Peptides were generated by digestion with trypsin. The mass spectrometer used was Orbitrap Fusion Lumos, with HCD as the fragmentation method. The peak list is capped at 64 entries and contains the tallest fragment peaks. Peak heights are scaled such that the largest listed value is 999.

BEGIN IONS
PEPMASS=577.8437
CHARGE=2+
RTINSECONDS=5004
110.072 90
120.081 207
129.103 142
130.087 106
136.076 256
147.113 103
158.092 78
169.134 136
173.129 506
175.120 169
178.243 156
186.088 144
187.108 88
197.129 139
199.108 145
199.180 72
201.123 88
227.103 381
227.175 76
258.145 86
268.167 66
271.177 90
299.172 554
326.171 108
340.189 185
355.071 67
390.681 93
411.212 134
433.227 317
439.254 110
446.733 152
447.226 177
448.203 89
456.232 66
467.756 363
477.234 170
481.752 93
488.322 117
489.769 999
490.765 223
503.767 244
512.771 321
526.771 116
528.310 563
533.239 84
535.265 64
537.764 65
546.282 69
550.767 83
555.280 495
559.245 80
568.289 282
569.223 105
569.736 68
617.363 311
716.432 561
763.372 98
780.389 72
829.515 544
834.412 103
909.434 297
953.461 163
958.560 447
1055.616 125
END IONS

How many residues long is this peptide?
Residue count: 10.

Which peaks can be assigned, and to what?
  175.12 y1 +R
  488.32 y4 +IIS
  617.36 y5 +E
  716.43 y6 +V
  829.52 y7 +I
  958.56 y8 +E
  1055.62 y9 +P
  528.31 y9 2+
  197.13 b2 +VP
  326.17 b3 +E
  439.25 b4 +I
  158.09 y1-NH3
  169.13 a2
  340.19 PEI internal

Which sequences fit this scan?
VPEIVEIISR 99%

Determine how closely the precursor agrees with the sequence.
Computed m/z 577.8426, giving +1.9 ppm error.

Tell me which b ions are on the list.
b2, b3 and b4.

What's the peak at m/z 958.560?
For m/z 958.560, the assignment is y8: the last 8 residues (EIVEIISR), charge 1+.